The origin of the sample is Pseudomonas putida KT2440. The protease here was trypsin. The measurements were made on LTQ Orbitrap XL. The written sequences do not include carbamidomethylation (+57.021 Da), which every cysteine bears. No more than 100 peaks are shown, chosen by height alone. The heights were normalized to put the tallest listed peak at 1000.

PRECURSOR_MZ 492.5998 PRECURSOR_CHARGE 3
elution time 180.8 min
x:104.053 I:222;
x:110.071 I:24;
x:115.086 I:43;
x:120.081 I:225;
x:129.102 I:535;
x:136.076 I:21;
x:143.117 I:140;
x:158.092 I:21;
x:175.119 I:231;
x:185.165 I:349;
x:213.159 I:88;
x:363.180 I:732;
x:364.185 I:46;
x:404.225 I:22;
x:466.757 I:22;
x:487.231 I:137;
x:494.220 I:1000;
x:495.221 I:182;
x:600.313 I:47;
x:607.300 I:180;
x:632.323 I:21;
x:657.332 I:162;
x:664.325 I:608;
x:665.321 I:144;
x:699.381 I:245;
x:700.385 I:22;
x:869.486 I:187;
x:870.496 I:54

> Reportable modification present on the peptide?
No, there is none to report.

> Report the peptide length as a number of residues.
13 residues.

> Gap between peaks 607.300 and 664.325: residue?
The gap amounts to 57.025; the matching residue is glycine (G) at residue mass 57.021.

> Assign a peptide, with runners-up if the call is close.
VIKGWDLGLMGMR [0.99]

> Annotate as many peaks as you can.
[(494.22, "y(4)"), (363.18, "y(3)"), (664.33, "y(6)"), (185.17, "a(2)"), (699.38, "b(6)"), (175.12, "y(1)"), (104.05, "immonium M"), (869.49, "b(8)"), (495.22, "y(4) M+1"), (607.30, "y(5)"), (487.23, "internal-KGWD"), (213.16, "b(2)"), (870.50, "b(8) M+1"), (364.19, "y(3) M+1"), (700.39, "b(6) M+1"), (158.09, "y(1)-NH3"), (632.32, "y(11)++")]

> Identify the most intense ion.
The peak at m/z 494.220 is assigned to y(4), which represents the last 4 residues (MGMR), charge 1+.

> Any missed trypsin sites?
Cleavage was missed after K3, for a total of 1.

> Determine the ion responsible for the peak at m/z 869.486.
Peak at m/z 869.486, assigned b(8): the first 8 residues (VIKGWDLG), charge 1+.